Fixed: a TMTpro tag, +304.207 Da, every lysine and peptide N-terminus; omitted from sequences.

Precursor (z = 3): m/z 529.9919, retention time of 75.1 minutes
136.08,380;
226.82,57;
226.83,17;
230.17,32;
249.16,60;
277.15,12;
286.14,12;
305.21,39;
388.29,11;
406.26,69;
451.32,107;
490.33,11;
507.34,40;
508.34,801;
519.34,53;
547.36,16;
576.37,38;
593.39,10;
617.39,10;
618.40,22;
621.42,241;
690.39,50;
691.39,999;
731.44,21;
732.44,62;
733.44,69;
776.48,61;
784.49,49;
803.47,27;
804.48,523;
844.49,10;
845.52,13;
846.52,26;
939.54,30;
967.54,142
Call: TLGDIYLGK, probability 0.99
Elemental formula: C61[13C]14H124N12[15N]4O20 | Theoretical neutral mass: 1586.9529 Da | Bonds covered: 8 of 8 | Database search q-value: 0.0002 | Residues the ladder does not order: none
Annotated peaks: imm. Y at 136.08; IY-CO internal at 249.16; IY internal at 277.15; LGD internal at 286.14; whole tag at 305.21; b1 at 406.26; y1 at 451.32; y2 at 508.34; b2 at 519.34; b3 at 576.37; y3 at 621.42; b4 at 691.39; a5 at 776.48; y4 at 784.49; b5 at 804.48; a6 at 939.54; b6 at 967.54

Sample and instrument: The digesting enzyme was trypsin. The spectra were recorded on Orbitrap Fusion Lumos.